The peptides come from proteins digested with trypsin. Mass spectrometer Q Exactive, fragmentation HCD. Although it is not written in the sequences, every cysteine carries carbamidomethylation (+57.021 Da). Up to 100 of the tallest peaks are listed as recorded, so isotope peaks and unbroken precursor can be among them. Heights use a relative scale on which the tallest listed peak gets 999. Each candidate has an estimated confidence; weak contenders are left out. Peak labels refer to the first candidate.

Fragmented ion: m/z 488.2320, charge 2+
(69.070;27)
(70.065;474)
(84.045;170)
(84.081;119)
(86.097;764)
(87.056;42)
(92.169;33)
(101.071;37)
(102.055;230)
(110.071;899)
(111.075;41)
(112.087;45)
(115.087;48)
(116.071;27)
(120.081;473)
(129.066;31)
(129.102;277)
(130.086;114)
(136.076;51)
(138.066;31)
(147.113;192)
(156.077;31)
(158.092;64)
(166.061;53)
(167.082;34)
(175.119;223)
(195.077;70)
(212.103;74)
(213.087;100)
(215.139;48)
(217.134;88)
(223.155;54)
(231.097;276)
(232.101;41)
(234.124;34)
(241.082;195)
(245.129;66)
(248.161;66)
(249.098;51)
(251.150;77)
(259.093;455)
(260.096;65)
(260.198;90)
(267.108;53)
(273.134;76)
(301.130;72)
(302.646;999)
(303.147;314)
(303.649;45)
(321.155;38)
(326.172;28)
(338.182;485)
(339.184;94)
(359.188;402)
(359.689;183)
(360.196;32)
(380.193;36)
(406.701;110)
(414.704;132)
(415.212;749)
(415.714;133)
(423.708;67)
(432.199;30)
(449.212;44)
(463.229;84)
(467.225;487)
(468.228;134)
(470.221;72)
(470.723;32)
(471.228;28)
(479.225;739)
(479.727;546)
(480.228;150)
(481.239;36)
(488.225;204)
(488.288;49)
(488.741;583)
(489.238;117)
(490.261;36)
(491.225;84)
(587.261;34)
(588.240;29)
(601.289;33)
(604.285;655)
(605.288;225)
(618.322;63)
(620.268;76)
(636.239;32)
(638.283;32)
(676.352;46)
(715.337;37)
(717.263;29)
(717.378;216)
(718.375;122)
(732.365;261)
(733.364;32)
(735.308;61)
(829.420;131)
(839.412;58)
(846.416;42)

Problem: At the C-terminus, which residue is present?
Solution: Arginine (R).

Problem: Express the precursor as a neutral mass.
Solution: 974.449 Da, found by subtracting 1.00728 from the m/z and multiplying the difference by 2.

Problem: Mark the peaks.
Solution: 84.045: immonium E-H2O | 86.097: immonium L/I | 102.055: a1 | 110.071: immonium H | 111.075: immonium H isotope | 112.087: immonium R-NH3 | 136.076: immonium Y | 158.092: y1-NH3 | 175.119: y1 | 223.155: internal IH-CO | 231.097: a2 | 232.101: a2 isotope | 241.082: b2-H2O | 249.098: internal HE-H2O | 251.150: internal IH | 259.093: b2 | 260.096: b2 isotope | 267.108: internal HE | 302.646: y4^2 | 303.147: y4^2 isotope | 303.649: y4^2 2nd isotope | 321.155: y2-NH3 | 338.182: y2 | 339.184: y2 isotope | 359.188: y5^2 | 359.689: y5^2 isotope | 380.193: internal EIH | 414.704: y6-H2O^2 | 423.708: y6^2 | 449.212: y3-H2O | 467.225: y3 | 468.228: y3 isotope | 479.225: parent-H2O^2 | 479.727: parent-H2O^2 isotope | 480.228: parent-H2O^2 2nd isotope | 491.225: b4-H2O | 587.261: y4-NH3 | 604.285: y4 | 605.288: y4 isotope | 620.268: b5-H2O | 638.283: b5 | 846.416: y6

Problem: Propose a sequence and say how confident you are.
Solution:
#1 EEIHEYR (prob. 99%)

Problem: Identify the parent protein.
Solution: Alpha-internexin (Ina, P46660), residues 310 to 316.